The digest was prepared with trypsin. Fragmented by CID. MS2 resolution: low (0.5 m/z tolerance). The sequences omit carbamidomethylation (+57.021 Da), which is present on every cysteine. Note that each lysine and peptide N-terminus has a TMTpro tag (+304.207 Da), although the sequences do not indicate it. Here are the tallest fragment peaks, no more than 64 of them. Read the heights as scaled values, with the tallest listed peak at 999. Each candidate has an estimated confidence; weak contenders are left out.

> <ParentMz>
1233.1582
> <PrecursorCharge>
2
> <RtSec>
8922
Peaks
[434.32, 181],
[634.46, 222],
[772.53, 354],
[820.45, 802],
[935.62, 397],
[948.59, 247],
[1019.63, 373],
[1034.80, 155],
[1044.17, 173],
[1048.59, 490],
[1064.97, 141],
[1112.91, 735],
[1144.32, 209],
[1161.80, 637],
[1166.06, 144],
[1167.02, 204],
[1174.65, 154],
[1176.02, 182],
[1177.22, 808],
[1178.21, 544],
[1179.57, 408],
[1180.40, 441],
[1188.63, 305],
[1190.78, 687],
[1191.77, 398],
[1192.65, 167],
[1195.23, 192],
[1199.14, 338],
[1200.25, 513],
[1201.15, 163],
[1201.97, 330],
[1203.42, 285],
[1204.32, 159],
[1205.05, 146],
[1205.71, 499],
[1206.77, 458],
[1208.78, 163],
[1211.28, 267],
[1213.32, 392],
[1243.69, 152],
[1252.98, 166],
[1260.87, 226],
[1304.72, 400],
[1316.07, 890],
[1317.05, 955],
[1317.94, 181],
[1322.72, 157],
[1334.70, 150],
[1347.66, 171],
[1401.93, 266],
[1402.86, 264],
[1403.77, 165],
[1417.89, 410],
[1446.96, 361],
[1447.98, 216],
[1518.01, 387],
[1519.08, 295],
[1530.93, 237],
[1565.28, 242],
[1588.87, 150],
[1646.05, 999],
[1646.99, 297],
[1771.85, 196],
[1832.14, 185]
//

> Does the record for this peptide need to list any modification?
Nope.

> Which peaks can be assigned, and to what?
772.53 -> y7, 935.62 -> y8, 1048.59 -> y9, 1161.80 -> y10, 1260.87 -> y11, 1446.96 -> y12, 1518.01 -> y13, 1588.87 -> y14, 1646.05 -> y15, 1832.14 -> y17, 434.32 -> b1, 634.46 -> b3, 820.45 -> b5, 948.59 -> b7, 1019.63 -> b8, 1205.71 -> b9, 1304.72 -> b10, 1417.89 -> b11, 1530.93 -> b12, 1206.77 -> b9 iso1, 1447.98 -> y12 iso1, 1519.08 -> y13 iso1, 1646.99 -> y15 iso1

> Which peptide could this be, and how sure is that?
1. EAEADGAAWVLLYSQTAPLR - confident